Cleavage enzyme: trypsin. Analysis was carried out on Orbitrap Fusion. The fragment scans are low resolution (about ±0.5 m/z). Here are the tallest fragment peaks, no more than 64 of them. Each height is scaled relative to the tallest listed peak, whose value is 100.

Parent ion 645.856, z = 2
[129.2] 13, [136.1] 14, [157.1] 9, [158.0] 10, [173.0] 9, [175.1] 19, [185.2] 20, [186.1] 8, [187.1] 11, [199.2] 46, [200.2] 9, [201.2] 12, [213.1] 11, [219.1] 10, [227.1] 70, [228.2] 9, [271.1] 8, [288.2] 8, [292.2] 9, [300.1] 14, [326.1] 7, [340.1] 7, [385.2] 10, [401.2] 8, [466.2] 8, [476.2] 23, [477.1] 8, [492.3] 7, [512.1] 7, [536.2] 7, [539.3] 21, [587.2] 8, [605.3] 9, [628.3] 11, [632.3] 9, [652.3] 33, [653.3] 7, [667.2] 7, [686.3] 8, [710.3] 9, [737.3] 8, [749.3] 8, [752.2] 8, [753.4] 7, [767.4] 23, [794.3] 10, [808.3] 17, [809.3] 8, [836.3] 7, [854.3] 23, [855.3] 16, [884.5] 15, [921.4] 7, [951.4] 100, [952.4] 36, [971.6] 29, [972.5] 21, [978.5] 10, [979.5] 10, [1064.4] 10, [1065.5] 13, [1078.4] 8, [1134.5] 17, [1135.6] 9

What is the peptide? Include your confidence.
LIIPSDLGYGSR (0.99)

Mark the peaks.
136.1 Imm-Y | 157.1 y1-H2O | 158.0 y1-NH3 | 175.1 y1 | 199.2 a2 | 227.1 b2 | 340.1 b3 | 476.2 y9++ | 539.3 y5 | 652.3 y6 | 653.3 y6 isotope | 749.3 y7-H2O | 767.4 y7 | 836.3 y8-H2O | 854.3 y8 | 855.3 y8 isotope | 951.4 y9 | 952.4 y9 isotope | 1064.4 y10

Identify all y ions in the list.
y1, y5, y6, y7, y8, y9 and y10.

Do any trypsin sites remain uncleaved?
Missed cleavages: none.